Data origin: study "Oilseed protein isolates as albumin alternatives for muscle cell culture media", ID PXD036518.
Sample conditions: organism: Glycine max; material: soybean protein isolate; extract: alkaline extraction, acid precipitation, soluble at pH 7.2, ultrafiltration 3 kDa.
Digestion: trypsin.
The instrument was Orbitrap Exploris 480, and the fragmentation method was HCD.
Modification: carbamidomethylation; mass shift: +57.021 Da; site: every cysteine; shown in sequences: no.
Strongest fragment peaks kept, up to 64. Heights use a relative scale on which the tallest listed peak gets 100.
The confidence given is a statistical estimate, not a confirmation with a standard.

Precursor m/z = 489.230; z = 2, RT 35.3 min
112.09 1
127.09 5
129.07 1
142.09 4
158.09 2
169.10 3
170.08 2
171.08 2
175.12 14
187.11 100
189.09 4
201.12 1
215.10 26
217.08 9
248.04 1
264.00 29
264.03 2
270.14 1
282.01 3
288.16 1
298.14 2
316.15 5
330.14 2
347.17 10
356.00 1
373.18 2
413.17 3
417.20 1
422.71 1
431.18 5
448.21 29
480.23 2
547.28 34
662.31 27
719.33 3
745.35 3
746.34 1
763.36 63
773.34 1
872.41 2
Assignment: DVTDVTGDR
Match confidence: confident, 99%
Intensity explained: 85%
Bond coverage: 6 of 8
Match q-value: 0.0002
Observed mass: 976.445 Da
Peaks accounted for: 187.11 a2+, 763.36 y7+, 547.28 y5+, 448.21 y4+, 662.31 y6+, 215.10 b2+, 175.12 y1+, 347.17 y3+, 217.08 int(TD), 316.15 b3+, 431.18 b4+, 189.09 int(TD-CO), 745.35 y7-H2O+, 413.17 b4-H2O+, 330.14 y3-NH3+, 298.14 b3-H2O+, 158.09 y1-NH3+, 373.18 y7-H2O++, 480.23 precursor-H2O++, 417.20 int(TDVT), 201.12 int(VT), 112.09 imm R-NH3, 422.71 y8-H2O++, 288.16 a3+